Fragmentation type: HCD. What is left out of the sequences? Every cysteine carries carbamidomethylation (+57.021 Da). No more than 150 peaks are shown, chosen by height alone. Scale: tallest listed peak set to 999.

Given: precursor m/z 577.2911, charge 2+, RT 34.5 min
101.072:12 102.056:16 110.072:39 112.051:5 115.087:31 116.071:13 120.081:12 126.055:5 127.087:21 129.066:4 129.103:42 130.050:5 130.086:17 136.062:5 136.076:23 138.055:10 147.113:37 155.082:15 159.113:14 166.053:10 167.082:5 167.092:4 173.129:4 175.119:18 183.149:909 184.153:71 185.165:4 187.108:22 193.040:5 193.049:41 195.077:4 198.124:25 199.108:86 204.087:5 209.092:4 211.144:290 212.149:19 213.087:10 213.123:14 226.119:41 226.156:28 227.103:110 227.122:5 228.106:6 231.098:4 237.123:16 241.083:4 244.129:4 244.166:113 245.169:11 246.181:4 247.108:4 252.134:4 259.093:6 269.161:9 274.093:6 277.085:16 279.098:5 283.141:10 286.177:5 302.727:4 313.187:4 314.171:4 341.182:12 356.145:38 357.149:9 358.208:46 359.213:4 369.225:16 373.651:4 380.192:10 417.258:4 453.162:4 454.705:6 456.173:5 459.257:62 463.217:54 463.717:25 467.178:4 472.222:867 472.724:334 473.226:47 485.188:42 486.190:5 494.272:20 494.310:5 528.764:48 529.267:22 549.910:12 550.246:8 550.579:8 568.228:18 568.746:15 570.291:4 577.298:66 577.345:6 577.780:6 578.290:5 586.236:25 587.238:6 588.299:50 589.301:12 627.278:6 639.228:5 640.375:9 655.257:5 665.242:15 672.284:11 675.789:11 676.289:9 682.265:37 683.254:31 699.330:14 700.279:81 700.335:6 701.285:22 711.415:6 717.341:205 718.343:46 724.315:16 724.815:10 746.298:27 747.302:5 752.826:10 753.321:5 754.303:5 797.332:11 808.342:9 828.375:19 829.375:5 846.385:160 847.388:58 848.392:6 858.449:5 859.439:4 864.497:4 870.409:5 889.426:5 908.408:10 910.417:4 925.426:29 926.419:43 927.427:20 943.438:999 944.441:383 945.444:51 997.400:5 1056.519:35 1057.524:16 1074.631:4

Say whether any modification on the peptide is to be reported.
No, there is none to report.

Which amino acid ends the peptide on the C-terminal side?
Residue: lysine (K).

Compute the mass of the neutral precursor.
Neutral mass = 2 × (m/z − 1.00728) = 1152.568 Da.

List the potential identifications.
PLPEEETNPK
ID confidence: 99%

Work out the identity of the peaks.
imm. E	102.056
y1-H2O+	129.103
y1-NH3+	130.086
y1+	147.113
a2+	183.149
a2+ M+1	184.153
PE-CO internal	199.108
PE-H2O internal	209.092
b2+	211.144
b2+ M+1	212.149
ET-H2O internal	213.087
y2-H2O+	226.156
PE internal	227.103
PE internal M+1	228.106
ET internal	231.098
EE-H2O internal	241.083
y2+	244.166
y2+ M+1	245.169
EE internal	259.093
y3-NH3+	341.182
PEE internal	356.145
PEE internal M+1	357.149
y3+	358.208
y3+ M+1	359.213
y4+	459.257
y8-H2O++	463.217
y8-H2O++ M+1	463.717
y8++	472.222
y8++ M+1	472.724
y8++ M+2	473.226
PEEE internal	485.188
PEEE internal M+1	486.190
y9++	528.764
y9++ M+1	529.267
y5-H2O+	570.291
PEEET internal	586.236
PEEET internal M+1	587.238
y5+	588.299
y5+ M+1	589.301
y6-H2O+	699.330
PEEETN internal	700.279
y6-H2O+ M+1	700.335
PEEETN internal M+1	701.285
y6+	717.341
y6+ M+1	718.343
y7-H2O+	828.375
y7-H2O+ M+1	829.375
y7+	846.385
y7+ M+1	847.388
y7+ M+2	848.392
b8+	910.417
y8-H2O+	925.426
y8-NH3+	926.419
y8-NH3+ M+1	927.427
y8+	943.438
y8+ M+1	944.441
y8+ M+2	945.444
y9+	1056.519
y9+ M+1	1057.524